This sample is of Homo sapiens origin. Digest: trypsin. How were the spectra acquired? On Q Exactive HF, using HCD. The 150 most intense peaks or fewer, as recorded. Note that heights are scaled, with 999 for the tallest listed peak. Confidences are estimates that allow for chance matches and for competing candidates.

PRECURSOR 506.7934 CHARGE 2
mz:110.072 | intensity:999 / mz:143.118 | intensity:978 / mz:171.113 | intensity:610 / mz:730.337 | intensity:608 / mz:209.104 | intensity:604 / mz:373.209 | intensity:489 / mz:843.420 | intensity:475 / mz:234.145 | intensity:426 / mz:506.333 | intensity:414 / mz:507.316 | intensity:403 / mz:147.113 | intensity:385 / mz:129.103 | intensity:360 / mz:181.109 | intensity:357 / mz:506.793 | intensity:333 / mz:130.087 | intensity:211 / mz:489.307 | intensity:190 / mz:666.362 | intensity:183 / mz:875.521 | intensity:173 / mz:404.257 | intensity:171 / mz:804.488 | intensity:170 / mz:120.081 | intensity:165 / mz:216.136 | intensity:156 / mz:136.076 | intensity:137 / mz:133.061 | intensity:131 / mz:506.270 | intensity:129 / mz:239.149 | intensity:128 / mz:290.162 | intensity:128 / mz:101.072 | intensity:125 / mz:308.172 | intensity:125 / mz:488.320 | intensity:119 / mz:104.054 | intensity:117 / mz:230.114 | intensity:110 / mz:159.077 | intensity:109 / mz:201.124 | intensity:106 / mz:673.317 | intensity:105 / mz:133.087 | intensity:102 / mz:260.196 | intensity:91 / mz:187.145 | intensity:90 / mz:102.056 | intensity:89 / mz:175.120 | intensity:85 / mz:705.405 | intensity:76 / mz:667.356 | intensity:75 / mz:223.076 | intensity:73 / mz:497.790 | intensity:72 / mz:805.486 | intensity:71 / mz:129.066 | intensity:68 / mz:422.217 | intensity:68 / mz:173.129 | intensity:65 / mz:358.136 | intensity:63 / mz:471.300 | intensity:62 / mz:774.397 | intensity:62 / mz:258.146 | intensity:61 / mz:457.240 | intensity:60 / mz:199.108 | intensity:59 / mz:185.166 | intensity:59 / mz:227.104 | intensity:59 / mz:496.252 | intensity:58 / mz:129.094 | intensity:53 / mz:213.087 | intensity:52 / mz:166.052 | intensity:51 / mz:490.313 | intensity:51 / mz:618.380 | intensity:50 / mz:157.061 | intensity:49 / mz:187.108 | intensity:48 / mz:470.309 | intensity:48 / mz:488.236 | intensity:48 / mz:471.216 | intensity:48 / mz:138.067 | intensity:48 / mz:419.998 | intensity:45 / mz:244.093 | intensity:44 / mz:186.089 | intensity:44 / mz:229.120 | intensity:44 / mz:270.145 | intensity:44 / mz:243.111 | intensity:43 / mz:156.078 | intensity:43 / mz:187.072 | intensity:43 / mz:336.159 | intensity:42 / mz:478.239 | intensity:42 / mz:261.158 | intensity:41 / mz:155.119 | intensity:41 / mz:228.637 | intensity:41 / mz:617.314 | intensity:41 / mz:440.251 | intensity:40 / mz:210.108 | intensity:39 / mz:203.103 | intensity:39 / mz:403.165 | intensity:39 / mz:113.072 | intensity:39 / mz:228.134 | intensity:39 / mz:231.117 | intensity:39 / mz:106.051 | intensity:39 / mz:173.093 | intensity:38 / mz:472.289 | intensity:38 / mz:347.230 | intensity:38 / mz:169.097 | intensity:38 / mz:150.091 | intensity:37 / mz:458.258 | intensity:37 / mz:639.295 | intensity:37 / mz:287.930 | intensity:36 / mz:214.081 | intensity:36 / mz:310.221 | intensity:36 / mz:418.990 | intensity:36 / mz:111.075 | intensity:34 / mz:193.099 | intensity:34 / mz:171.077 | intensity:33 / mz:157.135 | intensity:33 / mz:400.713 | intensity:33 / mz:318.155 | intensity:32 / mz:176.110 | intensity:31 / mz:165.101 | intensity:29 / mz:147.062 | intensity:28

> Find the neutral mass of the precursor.
The calculation (m/z − 1.00728) × 2 returns 1011.572 Da.

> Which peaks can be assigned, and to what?
y1+ +K at 147.11; y2+ +S at 234.15; y3+ +I at 347.23; y6+ +TLG at 618.38; y8+ +VS at 804.49; y9+ +A at 875.52; b2+ +HA at 209.10; b3+ +V at 308.17; b5+ +ST at 496.25; b7+ +LG at 666.36; y1-H2O+ at 129.10; y1-NH3+ at 130.09; y2-H2O+ at 216.14; b3-H2O+ at 290.16; b5-H2O+ at 478.24; a2+ at 181.11; precursor-H2O++ at 497.79; precursor++ at 506.79; internal AVS at 258.15; imm(H) at 110.07; imm(H) isotope at 111.08; b2+ isotope at 210.11; y8+ isotope at 805.49

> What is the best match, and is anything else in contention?
HAVSTLGISK (0.99)

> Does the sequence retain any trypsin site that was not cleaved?
Zero.

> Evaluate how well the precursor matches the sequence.
Theory gives m/z 506.7929; the error is then +0.9 ppm.

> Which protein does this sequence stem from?
Inactive hydroxysteroid dehydrogenase-like protein 1 (HSDL1, Q3SXM5), residues 278 to 287.

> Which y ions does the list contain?
y1, y2, y3, y6, y8 and y9.